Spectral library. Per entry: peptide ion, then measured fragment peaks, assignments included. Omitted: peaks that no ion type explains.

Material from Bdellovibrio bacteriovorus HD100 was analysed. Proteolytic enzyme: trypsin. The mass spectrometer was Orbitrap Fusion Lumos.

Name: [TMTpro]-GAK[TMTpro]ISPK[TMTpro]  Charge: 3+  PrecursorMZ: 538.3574
274.6898 29 y_2++
305.2137 252 cleaved tag
405.2783 80 a_2
433.2733 207 b_2
433.2912 232 b_3++
451.3199 182 y_1
548.3726 278 y_2
590.8957 219 y_5++
748.4874 999 y_4
837.5836 26 a_3
865.5753 72 b_3
How sure: good, 95%

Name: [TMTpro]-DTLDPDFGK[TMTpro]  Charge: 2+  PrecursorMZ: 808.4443
305.2144 90 cleaved tag
420.2395 201 b_1
451.3194 170 y_1
508.3414 167 y_2
521.2879 158 b_2
606.3727 41 a_3
634.3719 109 b_3
655.4102 289 y_3
749.3992 999 b_4
770.4373 34 y_4
867.4871 964 y_5
961.4783 209 b_6
982.5176 97 y_6
1108.5465 86 b_7
1196.6520 85 y_8
How sure: firm, 99%

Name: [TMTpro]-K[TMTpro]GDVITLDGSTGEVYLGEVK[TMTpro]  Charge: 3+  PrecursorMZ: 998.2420
305.2150 263 cleaved tag
451.3206 826 y_1
455.2867 511 b_3++
550.3879 658 y_2
561.3615 741 b_5++
602.8801 384 b_6-H2O++
611.8828 728 b_6++
668.4264 575 b_7++
725.9377 574 b_8++
736.4511 999 y_4
849.5347 321 y_5
876.9998 237 b_12++
941.5235 861 b_13++
991.0573 749 b_14++
1012.5982 822 y_6
1542.8297 332 y_12
How sure: firm, 99%